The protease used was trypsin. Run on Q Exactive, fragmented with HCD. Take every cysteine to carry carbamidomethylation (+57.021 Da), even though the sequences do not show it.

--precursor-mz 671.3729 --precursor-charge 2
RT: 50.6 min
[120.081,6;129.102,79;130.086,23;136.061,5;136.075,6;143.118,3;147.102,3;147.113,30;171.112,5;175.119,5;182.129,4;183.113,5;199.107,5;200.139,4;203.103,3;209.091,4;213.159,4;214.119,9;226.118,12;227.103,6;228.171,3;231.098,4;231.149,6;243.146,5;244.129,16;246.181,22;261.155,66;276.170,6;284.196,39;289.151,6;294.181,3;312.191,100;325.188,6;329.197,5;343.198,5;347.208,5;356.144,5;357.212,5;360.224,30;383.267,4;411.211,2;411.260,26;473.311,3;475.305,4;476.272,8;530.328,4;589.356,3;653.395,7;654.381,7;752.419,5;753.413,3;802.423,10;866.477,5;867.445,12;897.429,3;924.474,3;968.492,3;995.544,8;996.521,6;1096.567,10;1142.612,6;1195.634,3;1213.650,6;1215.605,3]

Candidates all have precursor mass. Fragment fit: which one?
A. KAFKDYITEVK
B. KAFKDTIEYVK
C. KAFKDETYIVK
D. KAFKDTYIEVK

Answer A: KAFKDYITEVK. Ion matches (b and y): 15 for A, 12 for B, 13 for C and 12 for D.

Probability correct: 99%
Interpreted peaks:
147.113 y1
246.181 y2
476.272 y4
589.356 y5
752.419 y6
867.445 y7
995.544 y8
1142.612 y9
1213.650 y10
200.139 b2
347.208 b3
475.305 b4
866.477 b7
1096.567 b9
1195.634 b10
129.102 y1-H2O
130.086 y1-NH3
228.171 y2-H2O
357.212 y3-H2O
182.129 b2-H2O
183.113 b2-NH3
329.197 b3-H2O
120.081 Imm-F
136.075 Imm-Y